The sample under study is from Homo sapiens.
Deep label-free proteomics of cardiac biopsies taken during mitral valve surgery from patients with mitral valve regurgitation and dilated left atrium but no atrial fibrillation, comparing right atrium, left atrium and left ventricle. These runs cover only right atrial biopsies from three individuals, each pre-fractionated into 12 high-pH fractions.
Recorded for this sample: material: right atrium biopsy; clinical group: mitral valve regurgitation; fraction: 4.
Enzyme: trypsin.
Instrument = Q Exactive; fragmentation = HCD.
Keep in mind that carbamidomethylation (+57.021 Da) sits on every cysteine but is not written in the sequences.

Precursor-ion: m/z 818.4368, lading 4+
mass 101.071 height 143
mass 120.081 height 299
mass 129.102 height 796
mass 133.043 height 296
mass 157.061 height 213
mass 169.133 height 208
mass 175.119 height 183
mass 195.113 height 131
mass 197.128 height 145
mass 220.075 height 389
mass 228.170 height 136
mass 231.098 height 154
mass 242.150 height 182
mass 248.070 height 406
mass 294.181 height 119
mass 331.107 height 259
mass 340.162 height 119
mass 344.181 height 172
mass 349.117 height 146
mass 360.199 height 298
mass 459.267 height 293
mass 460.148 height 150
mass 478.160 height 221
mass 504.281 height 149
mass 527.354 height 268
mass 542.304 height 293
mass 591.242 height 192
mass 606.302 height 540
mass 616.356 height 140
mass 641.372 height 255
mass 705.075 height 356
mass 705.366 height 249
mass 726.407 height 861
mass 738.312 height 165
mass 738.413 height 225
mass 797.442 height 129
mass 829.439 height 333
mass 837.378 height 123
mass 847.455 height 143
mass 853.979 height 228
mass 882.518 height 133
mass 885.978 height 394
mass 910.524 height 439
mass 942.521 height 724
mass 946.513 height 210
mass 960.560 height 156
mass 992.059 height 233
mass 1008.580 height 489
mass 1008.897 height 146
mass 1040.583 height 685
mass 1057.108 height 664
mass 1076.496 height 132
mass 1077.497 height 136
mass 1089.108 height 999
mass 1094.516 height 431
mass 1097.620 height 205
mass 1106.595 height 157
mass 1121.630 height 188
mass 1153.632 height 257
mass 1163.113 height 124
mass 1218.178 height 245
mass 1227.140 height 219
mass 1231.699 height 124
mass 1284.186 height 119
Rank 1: CSTELFVKEPPVLITRPLEDQLVM(ox)VGQR - 99%
Theoretical neutral mass: 3269.7152 Da | Explained intensity: 80% | Cleavages seen: 20 of 27 | Protein's organism: Homo sapiens
Assigned peaks: 1089.108 -> y19^2 | 726.407 -> y19^3 | 942.521 -> y16^2 | 1040.583 -> y18^2 | 1057.108 -> y19-64^2 | 606.302 -> y5 | 1008.580 -> y18-64^2 | 910.524 -> y16-64^2 | 1094.516 -> b9 | 248.070 -> b2 | 885.978 -> y15^2 | 220.075 -> a2 | 829.439 -> y14^2 | 120.081 -> Imm-F | 360.199 -> y3 | 133.043 -> a1 | 459.267 -> y4 | 542.304 -> y5-64 | 331.107 -> b3-18 | 1153.632 -> y20^2 | 641.372 -> y6-64 | 705.366 -> y6 | 992.059 -> y17^2 | 853.979 -> y15-64^2 | 478.160 -> b4 | 1227.140 -> b21^2 | 946.513 -> y8 | 169.133 -> PV-28 internal | 591.242 -> b5 | 1121.630 -> y20-64^2 | 175.119 -> y1 | 242.150 -> QL internal | 344.181 -> TEL internal | 738.312 -> b6 | 231.098 -> TE internal | 460.148 -> b4-18 | 504.281 -> FVKE internal | 349.117 -> b3 | 197.128 -> PV internal | 101.071 -> Imm-Q | 228.170 -> VK internal | 1077.497 -> b9-17 | 882.518 -> y8-64 | 195.113 -> PP internal | 797.442 -> y14-64^2 | 1163.113 -> b20^2 | 837.378 -> b7 | 294.181 -> PPV internal